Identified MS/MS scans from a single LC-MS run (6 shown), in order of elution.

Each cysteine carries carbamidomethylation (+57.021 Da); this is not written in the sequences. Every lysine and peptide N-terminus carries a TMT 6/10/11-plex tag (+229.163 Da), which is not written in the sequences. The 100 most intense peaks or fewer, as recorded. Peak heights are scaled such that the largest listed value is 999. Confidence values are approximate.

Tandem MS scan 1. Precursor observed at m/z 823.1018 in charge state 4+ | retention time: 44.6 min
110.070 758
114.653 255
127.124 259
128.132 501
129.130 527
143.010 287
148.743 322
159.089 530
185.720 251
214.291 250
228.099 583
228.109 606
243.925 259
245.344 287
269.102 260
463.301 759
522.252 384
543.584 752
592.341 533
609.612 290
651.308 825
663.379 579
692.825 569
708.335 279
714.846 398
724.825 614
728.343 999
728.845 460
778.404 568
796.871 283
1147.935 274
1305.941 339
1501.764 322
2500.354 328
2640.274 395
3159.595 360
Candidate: FRQHMENEM(ox)AHYACDCWDAESK
Confidence: 90%
Alternatives: none found
Modifications: oxidation on M9
Precursor mass error: -14.3 ppm
Explained intensity: 40%
Bonds covered: 6 of 21
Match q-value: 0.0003
Fragment assignments: Imm-H = 110.070; tag reporter = 127.124; tag reporter = 128.132; tag reporter = 129.130; Imm-W = 159.089; y2 = 463.301; y3 = 592.341; b8^2 = 651.308; y4 = 663.379; b9^2 = 724.825; y5 = 778.404

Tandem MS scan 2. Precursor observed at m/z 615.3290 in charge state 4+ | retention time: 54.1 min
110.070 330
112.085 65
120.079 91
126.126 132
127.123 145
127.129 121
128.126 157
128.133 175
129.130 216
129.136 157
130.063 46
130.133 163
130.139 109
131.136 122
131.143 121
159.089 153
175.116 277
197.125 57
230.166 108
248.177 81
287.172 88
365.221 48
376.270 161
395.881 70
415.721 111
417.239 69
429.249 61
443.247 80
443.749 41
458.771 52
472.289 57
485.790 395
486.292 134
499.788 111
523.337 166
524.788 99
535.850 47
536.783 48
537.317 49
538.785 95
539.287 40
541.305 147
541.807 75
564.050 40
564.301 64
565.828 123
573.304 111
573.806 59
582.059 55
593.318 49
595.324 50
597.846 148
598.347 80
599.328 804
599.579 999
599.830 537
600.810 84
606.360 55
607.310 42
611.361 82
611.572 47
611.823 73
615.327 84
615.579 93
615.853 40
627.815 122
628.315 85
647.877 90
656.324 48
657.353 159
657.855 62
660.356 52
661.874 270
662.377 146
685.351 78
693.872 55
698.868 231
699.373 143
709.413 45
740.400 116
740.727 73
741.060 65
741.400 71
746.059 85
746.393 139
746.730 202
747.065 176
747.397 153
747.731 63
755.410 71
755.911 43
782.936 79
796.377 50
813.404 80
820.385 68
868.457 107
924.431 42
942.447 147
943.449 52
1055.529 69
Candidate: LEREQIM(ox)LQIEQERLER
Confidence: 99%
Alternatives: none found
Modifications: oxidation on M7
Precursor mass error: -14.0 ppm
Explained intensity: 53%
Bonds covered: 10 of 16
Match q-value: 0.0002
Fragment assignments: Imm-R-NH3 = 112.085; tag reporter = 126.126; tag reporter = 127.123; tag reporter = 127.129; tag reporter = 128.126; tag reporter = 128.133; tag reporter = 129.130; tag reporter = 129.136; tag reporter = 130.133; tag reporter = 130.139; tag reporter = 131.136; tag reporter = 131.143; y1 = 175.116; intact tag = 230.166; y4^2 = 287.172; y6^2 = 415.721; y3 = 417.239; b5^2 = 443.247; b5^2+i = 443.749; b2 = 472.289; b6^2 = 499.788; y8^2 = 536.783; b7-H2O^2 = 564.301; b7^2 = 573.304; b7^2+i = 573.806; p-CH4SO^4 = 599.328; p-CH4SO^4+i = 599.579; p-CH4SO^4+2i = 599.830; y9^2 = 600.810; b3-NH3 = 611.361; p^4 = 615.327; p^4+i = 615.579; y10^2 = 657.353; y10^2+i = 657.855; y5-NH3 = 685.351; b9^2 = 693.872; b4-NH3 = 740.400; b4-NH3+i = 741.400; y6-NH3 = 813.404; b5-NH3 = 868.457; y7-NH3 = 942.447; y7-NH3+i = 943.449; y8-NH3 = 1055.529

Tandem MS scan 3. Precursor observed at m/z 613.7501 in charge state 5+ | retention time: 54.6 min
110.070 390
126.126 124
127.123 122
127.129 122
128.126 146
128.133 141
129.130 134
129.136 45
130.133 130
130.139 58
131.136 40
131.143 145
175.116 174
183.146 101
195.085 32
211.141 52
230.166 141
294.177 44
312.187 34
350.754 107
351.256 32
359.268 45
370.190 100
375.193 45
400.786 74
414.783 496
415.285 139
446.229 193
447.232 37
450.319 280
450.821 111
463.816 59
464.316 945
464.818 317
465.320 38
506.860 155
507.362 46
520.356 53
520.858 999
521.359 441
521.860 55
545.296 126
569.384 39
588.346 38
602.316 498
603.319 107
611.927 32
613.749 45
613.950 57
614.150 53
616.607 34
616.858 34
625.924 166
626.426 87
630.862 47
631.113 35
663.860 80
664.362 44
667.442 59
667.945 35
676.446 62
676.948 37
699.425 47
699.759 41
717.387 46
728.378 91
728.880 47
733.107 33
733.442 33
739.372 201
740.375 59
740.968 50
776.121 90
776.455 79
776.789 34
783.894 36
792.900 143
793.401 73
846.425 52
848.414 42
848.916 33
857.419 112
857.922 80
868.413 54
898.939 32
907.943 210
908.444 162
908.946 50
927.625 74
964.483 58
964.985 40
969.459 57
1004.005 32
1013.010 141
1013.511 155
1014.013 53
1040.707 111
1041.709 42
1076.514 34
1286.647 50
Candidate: LKQVIPLTEEEKTEHGVAAER
Confidence: 99%
Alternatives: none found
Modifications: only the fixed ones
Precursor mass error: -12.9 ppm
Explained intensity: 90%
Bonds covered: 18 of 20
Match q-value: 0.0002
Fragment assignments: Imm-H = 110.070; tag reporter = 126.126; tag reporter = 127.123; tag reporter = 127.129; tag reporter = 128.126; tag reporter = 128.133; tag reporter = 129.130; tag reporter = 129.136; tag reporter = 130.133; tag reporter = 130.139; tag reporter = 131.136; tag reporter = 131.143; y1 = 175.116; int. IP-CO = 183.146; int. HG = 195.085; int. IP = 211.141; intact tag = 230.166; int. PLT-H2O = 294.177; int. PLT = 312.187; b2^2 = 350.754; b2^2+i = 351.256; y7^2 = 370.190; y3 = 375.193; b3^2 = 414.783; b3^2+i = 415.285; y4 = 446.229; y4+i = 447.232; b4^2 = 464.316; b4^2+i = 464.818; b4^2+2i = 465.320; b5^2 = 520.858; b5^2+i = 521.359; b5^2+2i = 521.860; y5 = 545.296; b6^2 = 569.384; int. EKT = 588.346; y6 = 602.316; y6+i = 603.319; p^5 = 613.749; p^5+i = 613.950; p^5+2i = 614.150; b7^2 = 625.924; b7^2+i = 626.426; y10^2 = 663.860; y10^2+i = 664.362; b8-H2O^2 = 667.442; b8-H2O^2+i = 667.945; b8^2 = 676.446; b8^2+i = 676.948; b12^3 = 699.425; b12^3+i = 699.759; int. EEKT = 717.387; y11^2 = 728.378; y11^2+i = 728.880; b13^3 = 733.107; b13^3+i = 733.442; y7 = 739.372; y7+i = 740.375; b9^2 = 740.968; b14^3 = 776.121; b14^3+i = 776.455; b14^3+2i = 776.789; y12-H2O^2 = 783.894; y12^2 = 792.900; y12^2+i = 793.401; y13-H2O^2 = 848.414; y13-H2O^2+i = 848.916; y13^2 = 857.419; y13^2+i = 857.922; y8 = 868.413; y14-H2O^2 = 898.939; y14^2 = 907.943; y14^2+i = 908.444; y14^2+2i = 908.946; b4 = 927.625; y15^2 = 964.483; y15^2+i = 964.985; y9 = 969.459; y16-H2O^2 = 1004.005; y16^2 = 1013.010; y16^2+i = 1013.511; y16^2+2i = 1014.013; b5 = 1040.707; b5+i = 1041.709

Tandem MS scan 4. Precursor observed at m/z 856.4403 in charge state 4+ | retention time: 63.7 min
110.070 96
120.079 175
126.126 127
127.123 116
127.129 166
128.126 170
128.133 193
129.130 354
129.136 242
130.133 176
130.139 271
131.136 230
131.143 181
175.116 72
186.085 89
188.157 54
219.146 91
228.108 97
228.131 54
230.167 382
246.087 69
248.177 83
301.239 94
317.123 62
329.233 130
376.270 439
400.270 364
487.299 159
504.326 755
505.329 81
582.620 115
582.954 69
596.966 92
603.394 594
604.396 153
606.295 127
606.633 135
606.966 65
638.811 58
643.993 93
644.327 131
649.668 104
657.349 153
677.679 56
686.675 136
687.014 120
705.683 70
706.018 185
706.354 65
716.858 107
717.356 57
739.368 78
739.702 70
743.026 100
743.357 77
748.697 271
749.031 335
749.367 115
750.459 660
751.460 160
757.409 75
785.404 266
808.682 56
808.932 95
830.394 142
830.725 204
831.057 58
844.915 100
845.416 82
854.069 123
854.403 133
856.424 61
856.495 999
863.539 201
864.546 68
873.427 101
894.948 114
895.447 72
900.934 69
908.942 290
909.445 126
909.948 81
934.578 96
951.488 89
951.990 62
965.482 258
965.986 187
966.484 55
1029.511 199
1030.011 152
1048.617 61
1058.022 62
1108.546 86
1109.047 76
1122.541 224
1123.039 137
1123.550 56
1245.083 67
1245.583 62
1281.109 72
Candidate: VAPCQPEGAHRQQGALQGEMNALFVQK
Confidence: 99%
Alternatives: none found
Modifications: only the fixed ones
Precursor mass error: -12.6 ppm
Explained intensity: 80%
Bonds covered: 20 of 26
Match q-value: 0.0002
Fragment assignments: Imm-H = 110.070; Imm-F = 120.079; tag reporter = 126.126; tag reporter = 127.123; tag reporter = 127.129; tag reporter = 128.126; tag reporter = 128.133; tag reporter = 129.130; tag reporter = 129.136; tag reporter = 130.133; tag reporter = 130.139; tag reporter = 131.136; tag reporter = 131.143; int. QG = 186.085; int. VQ = 228.131; intact tag = 230.167; int. MN = 246.087; a1 = 301.239; int. MNA = 317.123; b1 = 329.233; y1 = 376.270; b2 = 400.270; y2-NH3 = 487.299; y2 = 504.326; y2+i = 505.329; b14^3 = 582.620; b14^3+i = 582.954; y3 = 603.394; y3+i = 604.396; b15^3 = 606.295; b15^3+i = 606.633; b15^3+2i = 606.966; b10^2 = 638.811; b16^3 = 643.993; b16^3+i = 644.327; b4 = 657.349; b17^3 = 686.675; b17^3+i = 687.014; b18^3 = 705.683; b11^2 = 716.858; b11^2+i = 717.356; b19^3 = 748.697; b19^3+i = 749.031; b19^3+2i = 749.367; y4 = 750.459; y4+i = 751.460; a5 = 757.409; b5 = 785.404; b21^3 = 830.394; b21^3+i = 830.725; b21^3+2i = 831.057; b13^2 = 844.915; b13^2+i = 845.416; b22^3 = 854.069; b22^3+i = 854.403; y5 = 863.539; y5+i = 864.546; b14^2 = 873.427; b15^2 = 908.942; b15^2+i = 909.445; b15^2+2i = 909.948; y6 = 934.578; b16^2 = 965.482; b16^2+i = 965.986; b16^2+2i = 966.484; b17^2 = 1029.511; b17^2+i = 1030.011; y7 = 1048.617; b18^2 = 1058.022; b19^2 = 1122.541; b19^2+i = 1123.039; b19^2+2i = 1123.550; b21^2 = 1245.083; b21^2+i = 1245.583

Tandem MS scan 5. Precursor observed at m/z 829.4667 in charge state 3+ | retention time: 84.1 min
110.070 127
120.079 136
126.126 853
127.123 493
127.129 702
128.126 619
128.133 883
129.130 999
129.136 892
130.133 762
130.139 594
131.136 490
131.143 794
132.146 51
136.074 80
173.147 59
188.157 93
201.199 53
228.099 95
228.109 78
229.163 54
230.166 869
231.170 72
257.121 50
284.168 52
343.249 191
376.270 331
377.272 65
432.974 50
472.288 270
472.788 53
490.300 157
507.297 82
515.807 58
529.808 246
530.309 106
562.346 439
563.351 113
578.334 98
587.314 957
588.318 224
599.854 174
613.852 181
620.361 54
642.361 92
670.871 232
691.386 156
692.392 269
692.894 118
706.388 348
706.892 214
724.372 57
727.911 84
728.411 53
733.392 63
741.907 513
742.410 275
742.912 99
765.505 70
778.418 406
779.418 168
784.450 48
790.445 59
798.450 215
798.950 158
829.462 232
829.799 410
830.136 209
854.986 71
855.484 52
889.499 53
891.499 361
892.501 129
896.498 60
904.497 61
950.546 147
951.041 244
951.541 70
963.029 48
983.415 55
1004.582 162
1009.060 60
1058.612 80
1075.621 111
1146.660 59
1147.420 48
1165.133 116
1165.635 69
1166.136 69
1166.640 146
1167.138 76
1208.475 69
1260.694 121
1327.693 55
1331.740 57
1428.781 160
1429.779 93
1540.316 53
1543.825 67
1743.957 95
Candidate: LEDKNPAGGAALLSEWK
Confidence: 99%
Alternatives: none found
Modifications: only the fixed ones
Precursor mass error: -14.7 ppm
Explained intensity: 85%
Bonds covered: 15 of 16
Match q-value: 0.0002
Fragment assignments: tag reporter = 126.126; tag reporter = 127.123; tag reporter = 127.129; tag reporter = 128.126; tag reporter = 128.133; tag reporter = 129.130; tag reporter = 129.136; tag reporter = 130.133; tag reporter = 130.139; tag reporter = 131.136; tag reporter = 131.143; tag reporter+i = 132.146; intact tag = 230.166; intact tag+i = 231.170; int. AGGA = 257.121; b1 = 343.249; y1 = 376.270; y1+i = 377.272; b2 = 472.288; b5^2 = 529.808; b5^2+i = 530.309; y2 = 562.346; y2+i = 563.351; b6^2 = 578.334; b3 = 587.314; b3+i = 588.318; b7^2 = 613.852; b8^2 = 642.361; b9^2 = 670.871; y3 = 691.386; b10^2 = 706.388; b10^2+i = 706.892; b11-NH3^2 = 733.392; b11^2 = 741.907; b11^2+i = 742.410; b11^2+2i = 742.912; y4 = 778.418; y4+i = 779.418; b12^2 = 798.450; b12^2+i = 798.950; p^3 = 829.462; p^3+i = 829.799; p^3+2i = 830.136; b13^2 = 854.986; b13^2+i = 855.484; b14-H2O^2 = 889.499; y5 = 891.499; y5+i = 892.501; y14^2 = 950.546; y14^2+i = 951.041; y14^2+2i = 951.541; b15^2 = 963.029; y6 = 1004.582; b5 = 1058.612; y7 = 1075.621; y8 = 1146.660; y10 = 1260.694; y11 = 1331.740; y12 = 1428.781; y12+i = 1429.779

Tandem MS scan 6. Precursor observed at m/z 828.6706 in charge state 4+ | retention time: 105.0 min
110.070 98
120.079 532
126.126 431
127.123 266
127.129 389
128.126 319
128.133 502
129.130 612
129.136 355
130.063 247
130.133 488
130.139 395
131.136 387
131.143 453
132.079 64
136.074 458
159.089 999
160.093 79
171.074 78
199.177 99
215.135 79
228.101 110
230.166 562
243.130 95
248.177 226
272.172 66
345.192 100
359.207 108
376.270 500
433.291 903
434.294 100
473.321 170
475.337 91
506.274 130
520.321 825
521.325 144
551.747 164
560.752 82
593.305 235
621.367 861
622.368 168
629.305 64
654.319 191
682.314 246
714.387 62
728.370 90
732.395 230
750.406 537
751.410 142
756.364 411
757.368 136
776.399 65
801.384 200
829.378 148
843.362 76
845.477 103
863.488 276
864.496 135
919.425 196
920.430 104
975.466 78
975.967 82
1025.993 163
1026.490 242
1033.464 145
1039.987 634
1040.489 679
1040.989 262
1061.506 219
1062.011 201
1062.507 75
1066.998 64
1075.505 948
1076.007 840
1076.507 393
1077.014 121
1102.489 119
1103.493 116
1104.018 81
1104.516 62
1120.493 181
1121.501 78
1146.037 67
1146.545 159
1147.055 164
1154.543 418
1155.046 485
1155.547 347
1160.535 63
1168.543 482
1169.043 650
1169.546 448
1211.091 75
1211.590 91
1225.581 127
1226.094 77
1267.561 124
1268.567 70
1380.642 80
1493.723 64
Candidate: EFSYYNSFLIADRNEAWILETSGK
Confidence: 99%
Alternatives: none found
Modifications: only the fixed ones
Precursor mass error: -11.6 ppm
Explained intensity: 78%
Bonds covered: 20 of 23
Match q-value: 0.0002
Fragment assignments: Imm-F = 120.079; tag reporter = 126.126; tag reporter = 127.123; tag reporter = 127.129; tag reporter = 128.126; tag reporter = 128.133; tag reporter = 129.130; tag reporter = 129.136; tag reporter = 130.133; tag reporter = 130.139; tag reporter = 131.136; tag reporter = 131.143; Imm-Y = 136.074; Imm-W = 159.089; Imm-W+i = 160.093; int. LE-CO = 215.135; intact tag = 230.166; int. LE = 243.130; b1 = 359.207; y1 = 376.270; y2 = 433.291; y2+i = 434.294; b2 = 506.274; y3 = 520.321; y3+i = 521.325; b3 = 593.305; y4 = 621.367; y4+i = 622.368; a4 = 728.370; y5-H2O = 732.395; y5 = 750.406; y5+i = 751.410; b4 = 756.364; b4+i = 757.368; y6-H2O = 845.477; y6 = 863.488; y6+i = 864.496; b5 = 919.425; b5+i = 920.430; b14^2 = 975.466; b14^2+i = 975.967; b6 = 1033.464; b15^2 = 1039.987; b15^2+i = 1040.489; b15^2+2i = 1040.989; b16-NH3^2 = 1066.998; b16^2 = 1075.505; b16^2+i = 1076.007; b16^2+2i = 1076.507; b16^2+3i = 1077.014; b7-H2O = 1102.489; b7-H2O+i = 1103.493; b7 = 1120.493; b7+i = 1121.501; b17^2 = 1168.543; b17^2+i = 1169.043; b17^2+2i = 1169.546; b8 = 1267.561; b8+i = 1268.567; b9 = 1380.642; b10 = 1493.723

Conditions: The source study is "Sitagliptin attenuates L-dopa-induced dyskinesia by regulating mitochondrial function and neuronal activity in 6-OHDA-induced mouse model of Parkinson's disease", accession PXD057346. The biological source of the sample is Mus musculus. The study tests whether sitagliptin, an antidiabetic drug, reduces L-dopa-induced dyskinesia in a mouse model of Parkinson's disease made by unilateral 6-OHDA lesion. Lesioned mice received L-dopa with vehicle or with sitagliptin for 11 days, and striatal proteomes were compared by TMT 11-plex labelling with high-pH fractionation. Conditions of this sample: run type: fraction series; material: striatum; mixed conditions: vehicle + L-dopa and sitagliptin + L-dopa; fraction: fraction 09. The digestion used trypsin. Mass spectrometer: Orbitrap Exploris 240. Fragmentation method: HCD.